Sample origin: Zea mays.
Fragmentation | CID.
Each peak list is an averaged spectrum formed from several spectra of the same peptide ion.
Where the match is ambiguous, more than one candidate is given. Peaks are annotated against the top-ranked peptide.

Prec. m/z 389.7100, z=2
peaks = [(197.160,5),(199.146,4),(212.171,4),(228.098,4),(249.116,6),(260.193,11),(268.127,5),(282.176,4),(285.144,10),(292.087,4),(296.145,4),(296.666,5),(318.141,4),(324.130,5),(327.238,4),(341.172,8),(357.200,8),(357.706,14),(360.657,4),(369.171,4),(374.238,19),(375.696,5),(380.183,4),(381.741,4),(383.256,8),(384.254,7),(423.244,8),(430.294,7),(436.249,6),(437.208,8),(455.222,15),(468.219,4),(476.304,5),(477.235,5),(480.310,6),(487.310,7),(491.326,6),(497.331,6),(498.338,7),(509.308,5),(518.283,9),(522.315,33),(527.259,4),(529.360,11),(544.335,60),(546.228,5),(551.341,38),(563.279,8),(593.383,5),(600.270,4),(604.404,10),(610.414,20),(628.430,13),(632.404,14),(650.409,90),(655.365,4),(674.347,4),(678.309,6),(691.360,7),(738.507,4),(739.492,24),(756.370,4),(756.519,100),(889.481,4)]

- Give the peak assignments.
  260.19  y2
374.24  y3
487.31  y4
544.34  y5
691.36  y6
292.09  b3
357.20  y3-NH3
674.35  y6-NH3
341.17  b4-CH4SO
357.71  prec-CH4SO++

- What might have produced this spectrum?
  SM[+15.9949]GINLK (prob. 99%)

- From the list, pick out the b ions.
  b3.

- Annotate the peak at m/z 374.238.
  It is y3 at m/z 374.238: the last 3 residues (NLK), charge 1+.